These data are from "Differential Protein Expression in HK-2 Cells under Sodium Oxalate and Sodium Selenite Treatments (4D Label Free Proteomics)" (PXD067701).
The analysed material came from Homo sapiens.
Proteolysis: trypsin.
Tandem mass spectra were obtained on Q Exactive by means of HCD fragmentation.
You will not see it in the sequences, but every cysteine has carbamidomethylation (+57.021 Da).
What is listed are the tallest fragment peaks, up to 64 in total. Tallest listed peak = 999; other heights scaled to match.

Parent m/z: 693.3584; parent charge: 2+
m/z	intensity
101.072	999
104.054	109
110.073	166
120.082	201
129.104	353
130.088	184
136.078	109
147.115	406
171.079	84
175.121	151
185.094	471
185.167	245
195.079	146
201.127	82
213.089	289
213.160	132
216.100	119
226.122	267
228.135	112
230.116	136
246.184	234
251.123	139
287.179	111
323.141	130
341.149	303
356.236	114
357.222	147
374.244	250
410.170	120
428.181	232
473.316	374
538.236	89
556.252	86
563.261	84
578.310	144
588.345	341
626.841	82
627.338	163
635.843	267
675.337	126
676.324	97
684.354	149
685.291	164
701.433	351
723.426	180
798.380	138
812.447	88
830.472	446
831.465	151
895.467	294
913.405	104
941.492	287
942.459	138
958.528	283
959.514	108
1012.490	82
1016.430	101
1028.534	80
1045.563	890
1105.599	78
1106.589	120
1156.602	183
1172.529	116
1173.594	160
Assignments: 101.072 (immonium Q); 1045.563 (y9); 185.094 (a2); 830.472 (y7); 147.115 (y1); 473.316 (y4); 129.104 (y1-H2O); 701.433 (y6); 588.345 (y5); 341.149 (b3); 213.089 (b2); 941.492 (y8-NH3); 958.528 (y8); 226.122 (int(PQ)); 635.843 (y11++); 374.244 (y3); 246.184 (y2); 428.181 (b4); 130.088 (y1-NH3); 1156.602 (y10-NH3); 685.291 (b6); 627.338 (y11-NH3++); 684.354 (parent-H2O++); 357.222 (y3-NH3); 195.079 (b2-H2O); 578.310 (y10-H2O++); 798.380 (b7); 323.141 (b3-H2O); 410.170 (b4-H2O); 216.100 (int(QS)); 356.236 (y3-H2O); 913.405 (b8); 538.236 (b5-H2O); 812.447 (y7-H2O); 556.252 (b5); 1012.490 (b9); 626.841 (y11-H2O++); 1028.534 (y9-NH3)
Match: DPQSQELDVQVK (prob. 99%)
Elemental formula: C58H96N16O23 | Precursor mass error: +13.6 ppm | Explained intensity: 73% | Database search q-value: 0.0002 | Protein: Extended synaptotagmin-1 (ESYT1, Q9BSJ8) | Location: 535-546 | Cleavage: one end was not made by the enzyme | Order not shown by the fragments: none